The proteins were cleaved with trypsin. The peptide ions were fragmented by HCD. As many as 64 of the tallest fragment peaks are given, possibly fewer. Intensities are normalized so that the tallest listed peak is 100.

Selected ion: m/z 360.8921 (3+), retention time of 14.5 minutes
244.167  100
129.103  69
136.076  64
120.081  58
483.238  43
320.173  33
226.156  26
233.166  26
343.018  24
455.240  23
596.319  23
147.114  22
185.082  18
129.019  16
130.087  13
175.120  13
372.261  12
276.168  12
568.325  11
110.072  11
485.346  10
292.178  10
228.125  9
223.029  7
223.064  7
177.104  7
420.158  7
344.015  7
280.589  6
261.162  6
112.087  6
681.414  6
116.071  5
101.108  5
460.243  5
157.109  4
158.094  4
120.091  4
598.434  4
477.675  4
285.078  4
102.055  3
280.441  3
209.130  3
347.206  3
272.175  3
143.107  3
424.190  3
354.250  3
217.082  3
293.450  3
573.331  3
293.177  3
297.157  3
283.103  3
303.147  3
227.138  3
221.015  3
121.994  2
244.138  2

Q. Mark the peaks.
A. y1 at 147.114; y2 at 244.167; y3 at 372.261; y4 at 485.346; y5 at 598.434; b2 at 320.173; b3 at 483.238; b4 at 596.319; y1-H2O at 129.103; y1-NH3 at 130.087; y2-H2O at 226.156; y2-NH3 at 227.138; y3-H2O at 354.250; b2-NH3 at 303.147; a2 at 292.178; a3 at 455.240; a4 at 568.325; imm. K at 101.108; imm. R-NH3 at 112.087; imm. Y at 136.076

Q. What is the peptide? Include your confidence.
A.
1. RYYLIKPK, probability 0.99

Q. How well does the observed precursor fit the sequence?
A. +4.9 ppm, based on a calculated m/z of 360.8903.

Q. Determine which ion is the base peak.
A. At m/z 244.167: y2, corresponding to the last 2 residues (PK), charge 1+.